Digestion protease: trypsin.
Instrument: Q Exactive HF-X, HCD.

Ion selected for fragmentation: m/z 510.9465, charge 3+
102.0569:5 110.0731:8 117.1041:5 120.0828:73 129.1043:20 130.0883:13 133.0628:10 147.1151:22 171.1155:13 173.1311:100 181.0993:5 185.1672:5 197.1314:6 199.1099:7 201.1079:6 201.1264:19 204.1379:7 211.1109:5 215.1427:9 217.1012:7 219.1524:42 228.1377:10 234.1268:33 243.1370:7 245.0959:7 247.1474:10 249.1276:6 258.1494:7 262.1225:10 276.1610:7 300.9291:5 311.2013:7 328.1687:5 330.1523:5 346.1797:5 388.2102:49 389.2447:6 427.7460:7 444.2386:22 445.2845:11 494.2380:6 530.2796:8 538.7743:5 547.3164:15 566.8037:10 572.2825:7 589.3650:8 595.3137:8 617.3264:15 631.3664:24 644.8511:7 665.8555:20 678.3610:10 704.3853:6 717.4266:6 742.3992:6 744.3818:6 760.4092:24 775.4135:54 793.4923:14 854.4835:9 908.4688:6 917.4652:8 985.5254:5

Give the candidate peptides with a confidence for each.
SLPTFMHQSILEK, probability 99%

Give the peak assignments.
102.0569 -> immonium E, 110.0731 -> immonium H, 120.0828 -> immonium F, 129.1043 -> y1-H2O, 130.0883 -> y1-NH3, 147.1151 -> y1, 173.1311 -> a2, 201.1264 -> b2, 258.1494 -> y2-H2O, 276.1610 -> y2, 328.1687 -> internal PTF-H2O, 346.1797 -> internal PTF, 389.2447 -> y3, 427.7460 -> y7(2+), 444.2386 -> y11(3+), 566.8037 -> y9(2+), 589.3650 -> y5, 617.3264 -> y10(2+), 665.8555 -> y11(2+), 717.4266 -> y6, 854.4835 -> y7, 985.5254 -> y8